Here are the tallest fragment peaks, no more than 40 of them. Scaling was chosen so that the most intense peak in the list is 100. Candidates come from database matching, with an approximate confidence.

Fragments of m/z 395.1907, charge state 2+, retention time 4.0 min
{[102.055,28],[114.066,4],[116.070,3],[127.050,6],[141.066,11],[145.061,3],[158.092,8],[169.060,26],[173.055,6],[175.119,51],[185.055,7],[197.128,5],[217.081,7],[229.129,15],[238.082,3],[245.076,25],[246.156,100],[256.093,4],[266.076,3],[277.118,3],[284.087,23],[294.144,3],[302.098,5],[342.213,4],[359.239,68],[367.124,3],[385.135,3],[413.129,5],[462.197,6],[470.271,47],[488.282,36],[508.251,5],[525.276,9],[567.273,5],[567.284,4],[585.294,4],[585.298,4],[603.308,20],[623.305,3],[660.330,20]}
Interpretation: EGDELAR [0.99]
Modifications: none
Elemental formula: C31H52N10O14
Theoretical neutral mass: 788.3664 Da
Precursor mass error: +0.5 ppm
Intensity explained: 84%
Bonds covered: 6 of 6
Measured neutral mass: 788.367 Da
Stretches of unproven order: none
Peak annotations: a1 = 102.055; internal GD-CO = 145.061; y1-NH3 = 158.092; b2-H2O = 169.060; internal GD = 173.055; y1 = 175.119; internal DE-CO = 217.081; y2-NH3 = 229.129; internal DE = 245.076; y2 = 246.156; b3-H2O = 284.087; b3 = 302.098; y3-NH3 = 342.213; y3 = 359.239; b4-H2O = 413.129; y4-H2O = 470.271; y4 = 488.282; y5-H2O = 585.298; y5 = 603.308; y6 = 660.330

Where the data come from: The sample was digested using trypsin. Instrument = Orbitrap Fusion Lumos.